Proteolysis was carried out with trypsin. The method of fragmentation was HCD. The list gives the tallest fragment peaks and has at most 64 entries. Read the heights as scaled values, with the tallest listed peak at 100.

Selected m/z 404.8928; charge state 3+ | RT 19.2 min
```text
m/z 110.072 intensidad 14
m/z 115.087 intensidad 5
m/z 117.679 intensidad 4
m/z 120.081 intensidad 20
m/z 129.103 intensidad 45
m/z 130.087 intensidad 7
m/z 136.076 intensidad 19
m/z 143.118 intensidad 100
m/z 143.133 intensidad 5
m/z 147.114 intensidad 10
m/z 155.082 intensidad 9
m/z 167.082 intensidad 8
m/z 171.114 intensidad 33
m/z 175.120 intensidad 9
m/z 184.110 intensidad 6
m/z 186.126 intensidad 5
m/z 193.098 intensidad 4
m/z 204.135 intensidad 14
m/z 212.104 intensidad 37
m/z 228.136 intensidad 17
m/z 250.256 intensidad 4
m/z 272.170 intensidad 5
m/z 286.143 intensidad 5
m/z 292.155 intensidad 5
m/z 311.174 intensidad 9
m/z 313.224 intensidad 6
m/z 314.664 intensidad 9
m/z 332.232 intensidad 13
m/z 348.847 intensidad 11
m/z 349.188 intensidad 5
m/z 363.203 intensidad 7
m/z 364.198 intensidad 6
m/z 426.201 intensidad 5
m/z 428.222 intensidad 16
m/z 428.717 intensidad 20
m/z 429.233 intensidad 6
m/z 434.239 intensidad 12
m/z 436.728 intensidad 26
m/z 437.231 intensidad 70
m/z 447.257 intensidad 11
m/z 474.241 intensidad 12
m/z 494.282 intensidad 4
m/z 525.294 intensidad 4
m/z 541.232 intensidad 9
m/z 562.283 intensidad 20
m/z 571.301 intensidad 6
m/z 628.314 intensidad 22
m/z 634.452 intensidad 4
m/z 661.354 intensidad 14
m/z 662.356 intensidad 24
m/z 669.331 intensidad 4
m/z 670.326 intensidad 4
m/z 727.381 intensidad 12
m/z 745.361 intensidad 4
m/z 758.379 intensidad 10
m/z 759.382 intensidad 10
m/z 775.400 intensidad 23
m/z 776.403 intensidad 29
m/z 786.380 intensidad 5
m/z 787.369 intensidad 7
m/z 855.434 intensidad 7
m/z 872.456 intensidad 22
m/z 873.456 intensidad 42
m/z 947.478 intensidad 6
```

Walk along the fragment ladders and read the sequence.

The precursor m/z of 404.8928 at charge 3+ translates to a neutral mass of 1211.657 Da.

Start at 19.018 (water plus a proton) and follow the y series from the C-terminus:
y1 147.114: +128.096 = K
y2 204.135: +57.021 = G
y3 332.232: +128.097 = K
y4 447.257: +115.025 = D
y5 562.283: +115.026 = D
y6 661.354: +99.071 = V
y7 775.400: +114.046 = N
y8 872.456: +97.056 = P
Step from the final y ion to the whole peptide (MH+): 340.21 = an unread stretch

Stepping through the b ions from the N-terminus, beginning from a proton (1.007):
b2 171.114: +170.107 = a gap, perhaps A + V, or G + L/I
b3 228.136: +57.022 = G

From b 228.136, y 872.456 and the neutral mass: 113.08 = L/I

The steps fix <170.107>GLPNVDDKGK, where a mass stands for residues that they leave open. Leu and Ile weigh the same, so both are written L.

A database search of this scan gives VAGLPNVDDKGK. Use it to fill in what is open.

Gap 170.107 -> VA (170.106)
Whole peptide: calculated 1211.651 Da, measured 1211.657.

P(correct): 99%
Ion assignments: 129.10: y1-H2O; 130.09: y1-NH3; 143.12: a2; 147.11: y1; 171.11: b2; 186.13: y2-H2O; 204.14: y2; 228.14: b3; 311.17: internal PNV; 332.23: y3; 426.20: internal PNVD; 428.22: y8-NH3 2+; 436.73: y8 2+; 447.26: y4; 541.23: internal PNVDD; 562.28: y5; 661.35: y6; 758.38: y7-NH3; 775.40: y7; 855.43: y8-NH3; 872.46: y8
Further peaks fit a co-eluting peptide: GLPGYVGHATSR (3+, m/z 405.55): 175.12: y1; 363.20: y3; 434.24: y4; 571.30: y5; 947.48: y9